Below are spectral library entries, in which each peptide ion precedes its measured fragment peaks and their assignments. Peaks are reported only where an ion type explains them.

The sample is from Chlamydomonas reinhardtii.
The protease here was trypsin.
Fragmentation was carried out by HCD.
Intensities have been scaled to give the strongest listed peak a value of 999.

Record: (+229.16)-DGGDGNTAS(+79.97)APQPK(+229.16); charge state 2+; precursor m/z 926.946
230.169	313	whole tag
345.195	164	b1
376.273	76	y1
402.216	24	b2
473.326	999	y2
574.263	417	b4
631.285	26	b5
698.437	376	y4
727.323	19	b6-18
745.327	155	b6
769.473	89	y5
818.378	28	a7
828.365	37	b7-18
838.494	77	y6-98
846.377	78	b7
877.952	840	parent-98^2
909.530	38	y7-98
917.409	125	b8
986.434	180	b9-98
1010.580	28	y8-98
1057.471	223	b10-98
1181.641	120	y10-98
1282.579	143	b12-98
1410.713	26	y13-98
Confidence: 0.99